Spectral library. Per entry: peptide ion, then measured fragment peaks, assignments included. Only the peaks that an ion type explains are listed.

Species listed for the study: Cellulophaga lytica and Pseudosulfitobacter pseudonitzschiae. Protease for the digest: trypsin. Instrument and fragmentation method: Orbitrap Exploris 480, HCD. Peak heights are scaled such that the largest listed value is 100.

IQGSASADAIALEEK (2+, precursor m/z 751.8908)
129.102|6 "y1-H2O"
147.113|5 "y1"
185.129|2 "internal AI"
186.087|6 "internal QG"
214.156|4 "a2"
225.124|16 "b2-NH3"
242.150|41 "b2"
258.146|5 "y2-H2O"
273.120|2 "internal QGS"
276.156|7 "y2"
299.173|9 "b3"
344.157|3 "internal QGSA"
371.192|2 "internal ADAI"
386.206|4 "b4"
387.189|7 "y3-H2O"
405.197|8 "y3"
440.213|2 "b5-NH3"
518.283|11 "y4"
589.319|25 "y5"
686.341|21 "y14-H2O²⁺"
695.348|6 "y14²⁺"
702.405|9 "y6"
742.880|3 "precursor-H2O²⁺"
743.383|3 "precursor-NH3²⁺"
773.440|15 "y7"
801.383|2 "b9"
888.468|19 "y8"
941.499|2 "y9-H2O"
959.505|20 "y9"
1046.538|36 "y10"
1117.572|19 "y11"
1204.604|13 "y12"
1243.609|6 "y13-H2O"
1261.628|100 "y13"
1372.674|6 "y14-NH3"
Confidence: almost certain